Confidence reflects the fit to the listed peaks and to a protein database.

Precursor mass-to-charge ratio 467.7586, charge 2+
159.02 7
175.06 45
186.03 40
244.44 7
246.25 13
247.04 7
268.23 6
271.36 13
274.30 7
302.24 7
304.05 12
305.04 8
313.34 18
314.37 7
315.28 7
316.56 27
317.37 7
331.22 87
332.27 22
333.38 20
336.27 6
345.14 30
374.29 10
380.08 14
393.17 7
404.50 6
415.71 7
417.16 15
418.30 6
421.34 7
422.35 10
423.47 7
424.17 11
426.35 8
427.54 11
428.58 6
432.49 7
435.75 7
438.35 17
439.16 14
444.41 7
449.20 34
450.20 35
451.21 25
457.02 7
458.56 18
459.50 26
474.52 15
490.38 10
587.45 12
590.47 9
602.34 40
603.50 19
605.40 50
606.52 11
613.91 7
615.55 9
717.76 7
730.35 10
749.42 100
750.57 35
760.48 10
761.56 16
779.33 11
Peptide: GKFQEVAR
Confidence: 99%
Alternative assignments: none
Modifications: none
Molecular formula: C41H67N13O12
Precursor mass error: -0.6 ppm
Matched intensity: 33%
Source protein: Rho GTPase-activating protein 21 (Arhgap21, Q6DFV3)
Taxon: Mus musculus
Measured neutral mass: 933.503 Da
Order not shown by the fragments: G1-K2
Annotated peaks: y1+ 175.06, b2+ 186.03, y2+ 246.25, b3-H2O+ 315.28, y3+ 345.14, y4+ 474.52, b5+ 590.47, y5+ 602.34, y5+ isotope 603.50, y6+ 749.42, y6+ isotope 750.57, b7+ 760.48

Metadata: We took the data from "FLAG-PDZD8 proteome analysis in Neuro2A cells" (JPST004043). The sample was sourced from Mus musculus. The study identifies proteins that bind PDZD8 in mouse Neuro2A cells. FLAG-PDZD8 complexes were purified with anti-FLAG antibody from cells stably expressing FLAG-PDZD8 or a control vector, and peptides found in the control were subtracted from those in the FLAG-PDZD8 pull-down. The sample: strain: Neuro2A; material: anti-FLAG immunoprecipitate from whole cell extract; extract: anti-FLAG affinity purification, SDS-PAGE. The enzyme used for digestion was trypsin. Data were collected on LTQ Orbitrap. Fragment m/z values are accurate only to about 0.5.